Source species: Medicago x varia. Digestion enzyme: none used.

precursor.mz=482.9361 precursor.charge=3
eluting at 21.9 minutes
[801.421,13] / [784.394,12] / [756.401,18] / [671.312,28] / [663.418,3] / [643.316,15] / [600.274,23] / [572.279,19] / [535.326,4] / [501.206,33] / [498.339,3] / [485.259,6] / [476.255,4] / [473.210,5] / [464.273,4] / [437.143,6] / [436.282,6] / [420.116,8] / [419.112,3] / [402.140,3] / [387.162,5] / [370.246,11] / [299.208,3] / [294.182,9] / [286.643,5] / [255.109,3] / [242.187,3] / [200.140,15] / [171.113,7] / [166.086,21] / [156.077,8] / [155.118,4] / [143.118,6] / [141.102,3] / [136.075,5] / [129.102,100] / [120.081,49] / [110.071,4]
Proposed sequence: DRDNVALKGLAKF, 90%
Chemical formula: C64H107N19O19
Precursor error: -8.7 ppm
Backbone bonds with an ion: 9 of 12
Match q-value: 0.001
Measured neutral mass: 1445.786 Da
Assignments:
[801.421,13] ? / [784.394,12] b7+ / [756.401,18] a7+ / [671.312,28] b6+ / [663.418,3] y6+ / [643.316,15] a6+ / [600.274,23] b5+ / [572.279,19] a5+ / [535.326,4] y5+ / [501.206,33] b4+ / [498.339,3] ? / [485.259,6] b9++ / [476.255,4] b9-H2O++ / [473.210,5] a4+ / [464.273,4] ? / [437.143,6] ? / [436.282,6] ? / [420.116,8] ? / [419.112,3] ? / [402.140,3] ? / [387.162,5] b3+ / [370.246,11] internal ALKG / [299.208,3] internal LKG / [294.182,9] y2+ / [286.643,5] ? / [255.109,3] b2-NH3+ / [242.187,3] internal LK / [200.140,15] internal AK / [171.113,7] internal VA / [166.086,21] y1+ / [156.077,8] ? / [155.118,4] ? / [143.118,6] internal VA-CO / [141.102,3] ? / [136.075,5] ? / [129.102,100] ? / [120.081,49] imm F / [110.071,4] ?